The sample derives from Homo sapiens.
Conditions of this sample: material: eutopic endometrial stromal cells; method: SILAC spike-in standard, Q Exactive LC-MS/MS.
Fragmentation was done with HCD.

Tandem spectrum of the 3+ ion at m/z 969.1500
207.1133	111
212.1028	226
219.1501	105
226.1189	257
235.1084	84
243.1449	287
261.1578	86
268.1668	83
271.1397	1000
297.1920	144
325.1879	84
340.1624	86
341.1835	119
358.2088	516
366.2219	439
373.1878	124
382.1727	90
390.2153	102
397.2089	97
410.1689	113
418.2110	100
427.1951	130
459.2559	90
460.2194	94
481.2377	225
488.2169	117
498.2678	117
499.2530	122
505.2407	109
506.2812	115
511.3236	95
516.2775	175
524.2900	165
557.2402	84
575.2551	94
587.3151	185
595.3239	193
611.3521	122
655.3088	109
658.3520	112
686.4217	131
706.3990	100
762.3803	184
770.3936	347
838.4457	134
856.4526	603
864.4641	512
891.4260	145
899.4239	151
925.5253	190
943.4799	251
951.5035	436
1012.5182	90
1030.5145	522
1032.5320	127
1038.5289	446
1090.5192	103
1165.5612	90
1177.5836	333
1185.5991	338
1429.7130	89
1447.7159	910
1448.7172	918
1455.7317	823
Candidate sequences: {"EGVRNIKSMWEKGNVFSSPTAAGTPNK": "probable, 90%"}
Modified residues: none
Precursor error: -9.3 ppm
Bonds covered: 11 of 26
From protein: Caldesmon (CALD1, Q05682)
Species: Homo sapiens
Measured neutral mass: 2904.428 Da
Order taken from the database: E1-K12, G13-V15, P19-T20, N26-K27
Annotated peaks: y2 (261.1578), y3 (358.2088), y4 (459.2559), y5 (516.2775), y6 (587.3151), y7 (658.3520), y9 (856.4526), y10 (943.4799), y11 (1030.5145), y12 (1177.5836), y15 (1447.7159), y2-H2O (243.1449), y3-NH3 (341.1835), y5-H2O (498.2678), y5-NH3 (499.2530), y9-H2O (838.4457), y15-H2O (1429.7130), internal-GNV (271.1397), internal-GNVF (418.2110), y15 M+1 (1448.7172)